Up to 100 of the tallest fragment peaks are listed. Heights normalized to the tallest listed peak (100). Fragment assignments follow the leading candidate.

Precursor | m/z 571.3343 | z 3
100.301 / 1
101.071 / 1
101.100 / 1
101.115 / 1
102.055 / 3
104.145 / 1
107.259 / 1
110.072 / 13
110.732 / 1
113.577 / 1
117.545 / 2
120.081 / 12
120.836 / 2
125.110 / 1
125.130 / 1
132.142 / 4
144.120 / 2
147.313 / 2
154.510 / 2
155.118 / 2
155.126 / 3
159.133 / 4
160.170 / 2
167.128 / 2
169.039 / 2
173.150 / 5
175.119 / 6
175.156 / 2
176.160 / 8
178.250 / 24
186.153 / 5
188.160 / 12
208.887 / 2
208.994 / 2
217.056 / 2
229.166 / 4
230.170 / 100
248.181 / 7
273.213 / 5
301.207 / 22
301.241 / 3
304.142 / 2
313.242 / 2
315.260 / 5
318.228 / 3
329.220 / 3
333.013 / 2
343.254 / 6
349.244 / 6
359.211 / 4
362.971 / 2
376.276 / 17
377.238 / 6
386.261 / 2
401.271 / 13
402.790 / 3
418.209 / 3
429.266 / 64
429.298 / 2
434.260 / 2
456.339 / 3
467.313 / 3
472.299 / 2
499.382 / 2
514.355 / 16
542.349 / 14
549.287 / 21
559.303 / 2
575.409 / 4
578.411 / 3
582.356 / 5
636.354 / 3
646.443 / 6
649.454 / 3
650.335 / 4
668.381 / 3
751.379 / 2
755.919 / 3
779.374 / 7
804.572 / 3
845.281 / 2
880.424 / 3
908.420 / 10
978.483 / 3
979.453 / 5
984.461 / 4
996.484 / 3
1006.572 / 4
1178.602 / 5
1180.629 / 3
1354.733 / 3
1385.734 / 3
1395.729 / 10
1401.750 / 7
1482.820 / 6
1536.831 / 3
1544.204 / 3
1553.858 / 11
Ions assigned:
102.055: imm E
120.081: imm F
230.170: whole tag
349.244: a1
376.276: y1
377.238: b1
402.790: y3^2
434.260: b2
467.313: y4^2
549.287: b3
582.356: y6^2
650.335: b4
668.381: y8^2
751.379: a5
779.374: b5
804.572: y3
880.424: a6
908.420: b6
979.453: b7
Best hit: [TMT6plex]-FGDTEEAK[TMT6plex]K[TMT6plex]
Chance of being right: 99%
Modifications: a TMT 6/10/11-plex tag on the N-terminus, a TMT 6/10/11-plex tag on K8 and a TMT 6/10/11-plex tag on K9
Elemental formula: C68[13C]12H129N14[15N]3O23
Monoisotopic mass: 1710.9761 Da
Error: +2.9 ppm
Share of listed intensity explained: 35%
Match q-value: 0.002
Protein's organism: Homo sapiens
Measured neutral mass: 1710.981 Da

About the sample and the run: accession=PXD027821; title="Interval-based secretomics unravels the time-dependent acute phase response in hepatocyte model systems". Source organism: Homo sapiens. The study measures time-resolved protein secretion of the hepatocyte cell lines HepG2 and HepaRG after acute-phase stimulation with IL1b or IL6, using short serum-free collection windows over several days. It also tests ADAM and matrix metalloprotease inhibitors, such as TAPI-0, for their effect on cell surface shedding. Samples were multiplexed with TMT labels. Sample conditions: material: secretome (cell culture supernatant). Protease for the digest: trypsin. Mass spectrometer: Q Exactive.